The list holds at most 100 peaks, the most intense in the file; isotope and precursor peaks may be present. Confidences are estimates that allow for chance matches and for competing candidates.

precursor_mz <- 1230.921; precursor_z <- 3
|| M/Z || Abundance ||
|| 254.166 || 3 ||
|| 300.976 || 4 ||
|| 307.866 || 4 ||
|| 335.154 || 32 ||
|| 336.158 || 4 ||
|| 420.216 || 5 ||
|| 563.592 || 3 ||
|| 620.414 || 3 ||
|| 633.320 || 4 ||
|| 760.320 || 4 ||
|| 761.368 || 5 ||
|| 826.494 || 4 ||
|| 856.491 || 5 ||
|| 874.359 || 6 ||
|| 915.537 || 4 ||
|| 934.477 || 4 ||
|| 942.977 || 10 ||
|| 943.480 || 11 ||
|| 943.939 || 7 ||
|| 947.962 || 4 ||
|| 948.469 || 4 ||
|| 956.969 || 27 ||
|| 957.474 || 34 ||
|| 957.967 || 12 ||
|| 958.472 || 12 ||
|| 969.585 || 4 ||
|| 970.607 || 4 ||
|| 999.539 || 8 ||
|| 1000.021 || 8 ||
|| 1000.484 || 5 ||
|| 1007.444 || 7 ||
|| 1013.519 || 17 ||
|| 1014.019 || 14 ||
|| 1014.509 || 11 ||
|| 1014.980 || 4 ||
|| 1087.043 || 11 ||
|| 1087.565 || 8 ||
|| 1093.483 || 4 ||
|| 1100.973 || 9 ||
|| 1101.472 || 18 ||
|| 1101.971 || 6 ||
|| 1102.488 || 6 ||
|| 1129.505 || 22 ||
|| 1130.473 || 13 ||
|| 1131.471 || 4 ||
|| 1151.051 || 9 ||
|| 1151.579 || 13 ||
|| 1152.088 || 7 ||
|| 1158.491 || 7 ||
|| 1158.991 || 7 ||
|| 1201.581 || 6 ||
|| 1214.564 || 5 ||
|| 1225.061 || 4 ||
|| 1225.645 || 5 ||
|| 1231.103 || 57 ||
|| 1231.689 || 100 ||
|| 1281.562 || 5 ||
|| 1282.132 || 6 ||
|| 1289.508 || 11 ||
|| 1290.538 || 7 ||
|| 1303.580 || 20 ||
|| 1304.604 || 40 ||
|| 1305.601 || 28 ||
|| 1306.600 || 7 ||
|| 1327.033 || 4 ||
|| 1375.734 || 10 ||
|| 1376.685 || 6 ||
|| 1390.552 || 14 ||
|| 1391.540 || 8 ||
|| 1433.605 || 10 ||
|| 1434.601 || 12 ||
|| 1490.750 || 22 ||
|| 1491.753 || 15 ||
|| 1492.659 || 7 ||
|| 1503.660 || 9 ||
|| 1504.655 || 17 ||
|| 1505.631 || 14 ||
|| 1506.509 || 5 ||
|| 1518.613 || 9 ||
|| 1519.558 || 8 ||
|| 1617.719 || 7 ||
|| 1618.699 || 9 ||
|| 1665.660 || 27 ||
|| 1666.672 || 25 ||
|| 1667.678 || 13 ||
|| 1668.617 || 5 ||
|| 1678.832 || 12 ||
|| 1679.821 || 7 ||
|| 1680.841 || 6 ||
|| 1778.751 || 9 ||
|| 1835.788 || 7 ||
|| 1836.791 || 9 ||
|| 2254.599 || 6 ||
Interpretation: RPYGVGLLIAGYDDMGPHIFQTC[Carbamidomethyl]PSANYFDC[Carbamidomethyl]R, probability 90%
PTMs: carbamidomethylation on C23 and carbamidomethylation on C31; Molecular formula: C164H240N44O48S3; Theoretical neutral mass: 3689.6854 Da; Explained intensity: 39%; Cleavages seen: 13 of 31; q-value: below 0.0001; From protein: Proteasome subunit alpha type-1 (PSMA1, P25786); Location: 126-157; Taxon: Homo sapiens
Labelled peaks:
- 335.154: y2
- 336.158: y2+i
- 760.320: y5
- 856.491: b8
- 874.359: y6
- 947.962: b18-18^2
- 948.469: b18-18^2+i
- 956.969: b18^2
- 957.474: b18^2+i
- 957.967: b18^2+2i
- 958.472: b18^2+3i
- 969.585: b9
- 1013.519: b19^2
- 1014.019: b19^2+i
- 1087.043: b20^2
- 1100.973: y18^2
- 1101.472: y18^2+i
- 1101.971: y18^2+2i
- 1158.491: y19^2
- 1158.991: y19^2+i
- 1201.581: b22^2
- 1289.508: y10
- 1375.734: b13
- 1390.552: y11
- 1490.750: b14
- 1491.753: b14+i
- 1518.613: y12
- 1665.660: y13
- 1666.672: y13+i
- 1667.678: y13+2i
- 1678.832: b16
- 1778.751: y14

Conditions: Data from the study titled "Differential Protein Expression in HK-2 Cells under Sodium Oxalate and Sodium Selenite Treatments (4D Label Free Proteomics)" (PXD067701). The sample originates from Homo sapiens. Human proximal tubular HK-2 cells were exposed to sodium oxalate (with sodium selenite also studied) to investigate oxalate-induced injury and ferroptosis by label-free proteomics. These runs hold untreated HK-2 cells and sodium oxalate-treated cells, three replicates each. Sample conditions: strain: HK-2; material: cells; treatment: sodium oxalate. The protease here was trypsin. These are HCD spectra acquired on Q Exactive.